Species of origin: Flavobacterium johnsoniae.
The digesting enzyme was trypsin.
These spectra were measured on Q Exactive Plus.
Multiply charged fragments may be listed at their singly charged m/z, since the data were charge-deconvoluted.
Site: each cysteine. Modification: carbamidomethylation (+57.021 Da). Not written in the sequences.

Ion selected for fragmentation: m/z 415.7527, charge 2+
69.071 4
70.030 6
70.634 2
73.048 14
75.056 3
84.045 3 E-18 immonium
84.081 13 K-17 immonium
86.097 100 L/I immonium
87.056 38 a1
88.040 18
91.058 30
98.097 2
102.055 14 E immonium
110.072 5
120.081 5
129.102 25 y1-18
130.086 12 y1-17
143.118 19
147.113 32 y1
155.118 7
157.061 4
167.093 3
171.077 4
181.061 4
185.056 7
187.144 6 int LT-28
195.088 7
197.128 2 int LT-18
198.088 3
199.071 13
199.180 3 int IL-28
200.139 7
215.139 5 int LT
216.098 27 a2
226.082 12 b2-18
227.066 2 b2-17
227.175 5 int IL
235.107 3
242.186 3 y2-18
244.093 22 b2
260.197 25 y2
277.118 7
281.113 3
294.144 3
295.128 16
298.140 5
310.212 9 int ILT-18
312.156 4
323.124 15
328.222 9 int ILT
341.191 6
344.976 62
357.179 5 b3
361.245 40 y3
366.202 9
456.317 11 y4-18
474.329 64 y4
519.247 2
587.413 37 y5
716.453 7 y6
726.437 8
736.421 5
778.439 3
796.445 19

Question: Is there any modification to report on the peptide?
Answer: Negative.

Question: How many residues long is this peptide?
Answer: 7 amino acid residues.

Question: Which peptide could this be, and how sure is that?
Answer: NEILTLK
Probability correct: 0.99

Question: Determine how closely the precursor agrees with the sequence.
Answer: The calculated m/z comes out at 415.7527, for an error of -0.1 ppm.